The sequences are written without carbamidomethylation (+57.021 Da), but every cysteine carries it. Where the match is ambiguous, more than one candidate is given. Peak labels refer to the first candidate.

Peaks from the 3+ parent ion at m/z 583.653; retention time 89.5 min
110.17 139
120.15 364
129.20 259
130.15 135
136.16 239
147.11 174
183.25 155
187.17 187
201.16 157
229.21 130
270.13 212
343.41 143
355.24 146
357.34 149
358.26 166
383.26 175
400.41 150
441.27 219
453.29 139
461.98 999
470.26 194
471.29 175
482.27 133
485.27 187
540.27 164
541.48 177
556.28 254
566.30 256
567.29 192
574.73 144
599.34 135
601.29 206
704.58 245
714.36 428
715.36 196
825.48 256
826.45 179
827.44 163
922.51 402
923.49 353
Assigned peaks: 120.15: imm F; 129.20: y1-H2O; 147.11: y1; 201.16: a2; 229.21: b2; 357.34: b3; 441.27: y3; 461.98: y8++; 482.27: b9-H2O++; 574.73: y10++; 601.29: b5; 714.36: b6; 715.36: b6 isotope; 825.48: y7; 922.51: y8
Assignment: IDKDELLPGDLVFFK
Match probability: 99%
Mods: none; Monoisotopic mass: 1747.9396 Da; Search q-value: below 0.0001; Neutral mass: 1747.937 Da

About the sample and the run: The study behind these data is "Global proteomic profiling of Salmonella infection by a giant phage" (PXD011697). Sample details: organism: Salmonella enterica serovar Typhimurium; material: cells; medium: M9CA medium with glucose. Proteolytic enzyme: trypsin. The spectra were recorded on Orbitrap Fusion Lumos. Fragment m/z values are accurate only to about 0.5.